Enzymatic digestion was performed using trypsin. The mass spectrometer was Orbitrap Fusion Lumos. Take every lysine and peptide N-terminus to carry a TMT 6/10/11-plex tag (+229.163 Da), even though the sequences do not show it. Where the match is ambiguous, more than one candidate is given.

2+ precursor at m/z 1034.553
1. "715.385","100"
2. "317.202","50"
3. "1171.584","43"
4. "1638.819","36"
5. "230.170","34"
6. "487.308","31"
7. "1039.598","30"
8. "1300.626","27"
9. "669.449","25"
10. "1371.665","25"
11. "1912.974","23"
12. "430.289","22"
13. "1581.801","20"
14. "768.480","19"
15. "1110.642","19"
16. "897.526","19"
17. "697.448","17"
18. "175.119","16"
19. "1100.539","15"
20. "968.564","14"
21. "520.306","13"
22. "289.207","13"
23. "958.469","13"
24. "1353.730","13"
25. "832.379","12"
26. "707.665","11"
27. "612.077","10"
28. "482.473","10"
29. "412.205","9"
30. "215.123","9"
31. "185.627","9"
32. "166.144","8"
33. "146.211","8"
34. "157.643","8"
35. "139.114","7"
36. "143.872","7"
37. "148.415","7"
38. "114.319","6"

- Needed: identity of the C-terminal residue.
  Arginine (R).

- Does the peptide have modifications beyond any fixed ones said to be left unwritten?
  No reportable modification.

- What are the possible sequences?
  SLGPLAEAAAAGDGAAAAGAAR
Chance of being right: 99%

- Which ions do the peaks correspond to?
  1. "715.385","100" y9
2. "317.202","50" b1
3. "1171.584","43" y15
4. "1638.819","36" y20
5. "230.170","34" whole tag
6. "487.308","31" b3
7. "1039.598","30" b9
8. "1300.626","27" y16
9. "669.449","25" a5
10. "1371.665","25" y17
11. "1912.974","23" ?
12. "430.289","22" b2
13. "1581.801","20" y19
14. "768.480","19" b6
15. "1110.642","19" b10
16. "897.526","19" b7
17. "697.448","17" b5
18. "175.119","16" y1
19. "1100.539","15" y14
20. "968.564","14" b8
21. "520.306","13" ?
22. "289.207","13" a1
23. "958.469","13" y12
24. "1353.730","13" b13
25. "832.379","12" ?
26. "707.665","11" ?
27. "612.077","10" ?
28. "482.473","10" ?
29. "412.205","9" ?
30. "215.123","9" ?
31. "185.627","9" ?
32. "166.144","8" ?
33. "146.211","8" ?
34. "157.643","8" ?
35. "139.114","7" ?
36. "143.872","7" ?
37. "148.415","7" ?
38. "114.319","6" ?

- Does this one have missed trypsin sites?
  There are none.

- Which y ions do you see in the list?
  y1, y9, y12, y14, y15, y16, y17, y19 and y20.

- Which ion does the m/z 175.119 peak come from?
  m/z 175.119 is y1: the last residue (R), charge 1+.

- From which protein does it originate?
  Striatin (STRN, A0A8C0MD77), residues 23 to 44.